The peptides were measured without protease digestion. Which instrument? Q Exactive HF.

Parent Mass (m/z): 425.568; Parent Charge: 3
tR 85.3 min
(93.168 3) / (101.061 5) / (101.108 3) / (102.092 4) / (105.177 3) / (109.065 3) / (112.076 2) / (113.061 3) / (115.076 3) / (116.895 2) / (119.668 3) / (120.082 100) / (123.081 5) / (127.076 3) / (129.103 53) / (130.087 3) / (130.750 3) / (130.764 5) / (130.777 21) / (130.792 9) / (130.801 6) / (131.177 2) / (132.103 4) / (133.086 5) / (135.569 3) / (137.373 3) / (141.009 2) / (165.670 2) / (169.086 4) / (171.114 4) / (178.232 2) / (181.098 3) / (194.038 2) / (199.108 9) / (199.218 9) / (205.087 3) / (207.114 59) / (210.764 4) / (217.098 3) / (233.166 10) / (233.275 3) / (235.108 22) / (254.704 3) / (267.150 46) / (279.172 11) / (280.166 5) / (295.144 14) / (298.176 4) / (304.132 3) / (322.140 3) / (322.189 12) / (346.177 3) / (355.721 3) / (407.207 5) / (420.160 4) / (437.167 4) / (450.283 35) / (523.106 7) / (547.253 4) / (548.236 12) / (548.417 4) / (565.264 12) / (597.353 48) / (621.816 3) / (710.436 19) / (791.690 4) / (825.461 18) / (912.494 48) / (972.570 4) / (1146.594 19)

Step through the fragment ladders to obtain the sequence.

The precursor, m/z 425.568 with charge state 3+, has neutral mass 1273.682 Da.

The y ladder begins at 19.018 (water plus a proton) and is read from the C-terminus:
y2 322.189: +303.171 = tentatively F + R, order unknown
y3 450.283: +128.094 = K
y4 597.353: +147.070 = F
y5 710.436: +113.083 = L/I
y6 825.461: +115.025 = D
y7 912.494: +87.033 = S
y9 1146.594: +234.100 = tentatively A + Y, or F + S, or H + P, order unknown
From the last y ion up to MH+: 128.10 = K

These singly charged ions give only part of the sequence: K<234.100>SDLFK<303.171>. L = Leu or Ile.

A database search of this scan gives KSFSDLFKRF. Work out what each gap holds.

- SF: calculated 234.100, observed 234.100
- RF: calculated 303.170, observed 303.171
The peptide's calculated mass is 1273.682 Da.

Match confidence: very high, 99%
Annotated peaks:
101.11  a1+
120.08  imm F
199.11  b2-NH3+
207.11  internal SF-CO
217.10  internal SF-H2O
235.11  internal SF
304.13  internal SFS-H2O
322.14  internal SFS
322.19  y2+
346.18  b3-NH3+
355.72  y5++
437.17  internal SFSD
450.28  y3+
547.25  b5-H2O+
548.24  b5-NH3+
565.26  b5+
597.35  y4+
710.44  y5+
825.46  y6+
912.49  y7+
1146.59  y9+